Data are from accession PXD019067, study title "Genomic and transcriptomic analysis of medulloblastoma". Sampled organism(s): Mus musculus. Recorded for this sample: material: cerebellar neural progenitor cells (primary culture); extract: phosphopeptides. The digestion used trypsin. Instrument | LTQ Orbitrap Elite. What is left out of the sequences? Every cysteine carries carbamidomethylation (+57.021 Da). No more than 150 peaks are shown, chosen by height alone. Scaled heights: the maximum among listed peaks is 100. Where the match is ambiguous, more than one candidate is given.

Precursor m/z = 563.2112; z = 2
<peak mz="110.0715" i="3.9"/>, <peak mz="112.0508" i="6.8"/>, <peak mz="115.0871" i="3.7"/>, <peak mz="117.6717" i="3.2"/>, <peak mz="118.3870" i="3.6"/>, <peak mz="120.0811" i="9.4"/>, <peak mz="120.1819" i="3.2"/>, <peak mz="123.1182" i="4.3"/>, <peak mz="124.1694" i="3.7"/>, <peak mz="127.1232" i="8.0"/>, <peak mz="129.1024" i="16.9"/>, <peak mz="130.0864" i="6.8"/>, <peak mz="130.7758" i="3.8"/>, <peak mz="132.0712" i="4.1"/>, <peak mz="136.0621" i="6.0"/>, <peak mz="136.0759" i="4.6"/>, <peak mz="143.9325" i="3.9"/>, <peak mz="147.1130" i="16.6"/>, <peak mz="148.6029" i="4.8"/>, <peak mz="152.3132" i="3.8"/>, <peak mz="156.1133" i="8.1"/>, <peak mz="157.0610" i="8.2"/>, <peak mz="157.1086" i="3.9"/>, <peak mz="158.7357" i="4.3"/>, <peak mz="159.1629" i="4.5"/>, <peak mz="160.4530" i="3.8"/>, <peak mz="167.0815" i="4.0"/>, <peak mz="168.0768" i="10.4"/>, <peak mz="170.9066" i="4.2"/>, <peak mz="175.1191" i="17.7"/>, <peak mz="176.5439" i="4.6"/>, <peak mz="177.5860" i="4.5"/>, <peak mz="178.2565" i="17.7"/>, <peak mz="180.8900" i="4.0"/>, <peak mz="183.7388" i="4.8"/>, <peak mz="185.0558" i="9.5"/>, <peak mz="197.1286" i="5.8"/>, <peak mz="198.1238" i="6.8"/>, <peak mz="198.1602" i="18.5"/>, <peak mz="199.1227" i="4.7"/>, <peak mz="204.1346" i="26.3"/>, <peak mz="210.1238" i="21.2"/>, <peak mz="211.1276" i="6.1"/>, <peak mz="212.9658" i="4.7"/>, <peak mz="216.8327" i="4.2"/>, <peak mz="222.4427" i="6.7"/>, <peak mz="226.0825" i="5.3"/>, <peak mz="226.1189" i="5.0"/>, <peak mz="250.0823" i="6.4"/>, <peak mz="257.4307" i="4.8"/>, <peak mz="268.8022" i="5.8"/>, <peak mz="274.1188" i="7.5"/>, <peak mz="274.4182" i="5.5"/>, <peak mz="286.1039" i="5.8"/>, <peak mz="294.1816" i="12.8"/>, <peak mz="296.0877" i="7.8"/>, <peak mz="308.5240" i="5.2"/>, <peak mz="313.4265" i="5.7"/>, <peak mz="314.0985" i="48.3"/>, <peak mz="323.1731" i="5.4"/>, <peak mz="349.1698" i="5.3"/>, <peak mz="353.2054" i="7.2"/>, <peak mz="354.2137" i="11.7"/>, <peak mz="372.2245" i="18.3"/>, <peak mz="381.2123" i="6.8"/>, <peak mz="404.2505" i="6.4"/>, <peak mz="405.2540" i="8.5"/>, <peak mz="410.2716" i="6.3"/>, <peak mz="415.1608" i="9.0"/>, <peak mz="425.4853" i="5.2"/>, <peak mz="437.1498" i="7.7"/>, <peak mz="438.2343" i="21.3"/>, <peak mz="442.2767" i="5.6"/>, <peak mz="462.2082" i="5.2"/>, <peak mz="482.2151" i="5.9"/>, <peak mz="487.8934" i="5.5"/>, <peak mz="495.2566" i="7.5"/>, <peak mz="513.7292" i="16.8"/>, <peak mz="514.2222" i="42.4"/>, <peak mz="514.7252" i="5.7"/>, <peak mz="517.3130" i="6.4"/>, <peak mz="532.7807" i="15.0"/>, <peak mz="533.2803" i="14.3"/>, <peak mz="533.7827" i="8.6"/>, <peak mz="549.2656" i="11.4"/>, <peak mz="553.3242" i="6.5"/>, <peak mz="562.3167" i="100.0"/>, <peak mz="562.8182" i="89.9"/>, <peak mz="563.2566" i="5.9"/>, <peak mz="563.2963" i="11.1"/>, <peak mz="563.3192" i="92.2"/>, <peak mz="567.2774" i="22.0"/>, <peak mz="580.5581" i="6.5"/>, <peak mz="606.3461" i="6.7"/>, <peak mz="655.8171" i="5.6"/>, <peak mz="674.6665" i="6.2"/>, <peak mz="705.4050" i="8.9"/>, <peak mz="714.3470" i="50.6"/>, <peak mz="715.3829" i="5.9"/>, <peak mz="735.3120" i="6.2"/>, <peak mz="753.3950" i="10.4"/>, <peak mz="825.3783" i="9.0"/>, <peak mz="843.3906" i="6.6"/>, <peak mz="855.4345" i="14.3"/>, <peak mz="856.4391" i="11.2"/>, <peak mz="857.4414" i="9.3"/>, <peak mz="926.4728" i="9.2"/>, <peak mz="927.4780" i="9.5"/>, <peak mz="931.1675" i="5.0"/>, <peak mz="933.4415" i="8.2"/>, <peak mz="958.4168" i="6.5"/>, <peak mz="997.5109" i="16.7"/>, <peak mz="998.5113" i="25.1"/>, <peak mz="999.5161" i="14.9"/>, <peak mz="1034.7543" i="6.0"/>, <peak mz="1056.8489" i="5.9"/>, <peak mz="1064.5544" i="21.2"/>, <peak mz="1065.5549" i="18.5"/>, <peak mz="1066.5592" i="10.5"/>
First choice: S[+79.9663]DEFEGSFK 0.99
Matched intensity: 22% | Measured neutral mass: 1124.408 Da | Cleavage: one end was not made by the enzyme
Fragment matches: 147.11 [y1], 294.18 [y2], 381.21 [y3], 438.23 [y4], 567.28 [y5], 714.35 [y6], 843.39 [y7], 958.42 [y8], 129.10 [y1-H2O], 130.09 [y1-NH3], 549.27 [y5-H2O], 825.38 [y7-H2O], 185.06 [b2-H3PO4], 314.10 [b3-H3PO4], 514.22 [parent-H3PO4^2], 120.08 [imm. F], 514.73 [parent-H3PO4^2 13C]